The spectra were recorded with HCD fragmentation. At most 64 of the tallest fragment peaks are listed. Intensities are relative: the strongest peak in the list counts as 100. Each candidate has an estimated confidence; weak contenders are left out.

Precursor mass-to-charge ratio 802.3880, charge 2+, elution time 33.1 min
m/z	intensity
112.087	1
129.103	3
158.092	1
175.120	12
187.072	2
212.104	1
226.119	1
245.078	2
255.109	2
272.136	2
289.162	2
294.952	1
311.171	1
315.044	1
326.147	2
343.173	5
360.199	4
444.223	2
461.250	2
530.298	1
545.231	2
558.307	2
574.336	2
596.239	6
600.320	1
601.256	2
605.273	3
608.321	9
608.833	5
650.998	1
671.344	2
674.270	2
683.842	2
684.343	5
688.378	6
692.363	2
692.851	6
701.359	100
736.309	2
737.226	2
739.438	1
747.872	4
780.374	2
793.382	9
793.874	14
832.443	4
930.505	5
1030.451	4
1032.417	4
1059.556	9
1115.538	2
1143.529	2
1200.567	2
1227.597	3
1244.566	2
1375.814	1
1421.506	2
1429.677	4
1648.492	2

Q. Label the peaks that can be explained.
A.
y1 +R 175.120
y2 +N 289.162
y3 +A 360.199
y4 +T 461.250
y5 +L 574.336
y6 +N 688.378
y8 +EL 930.505
y9 +E 1059.556
y10++ +R 608.321
y12++ +GE 701.359
b5 545.231
b6 +E 674.270
b9 +ELN 1030.451
b10 +L 1143.529
b11 +T 1244.566
b13 +AN 1429.677
y1-NH3 158.092
y2-NH3 272.136
y3-NH3 343.173
y4-NH3 444.223
y6-NH3 671.344
y12-H2O++ 692.363
y12-NH3++ 692.851
a10 1115.538
parent-H2O++ 793.382
parent-NH3++ 793.874
int. GE 187.072
immonium R-NH3 112.087

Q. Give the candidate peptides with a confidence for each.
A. SDGEREELNLTANR
Conf.: 99%
Alternatives: none

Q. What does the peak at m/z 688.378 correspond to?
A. You are looking at y6 at m/z 688.378, which corresponds to the last 6 residues (NLTANR), charge 1+.

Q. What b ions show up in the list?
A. b5, b6, b9, b10, b11 and b13.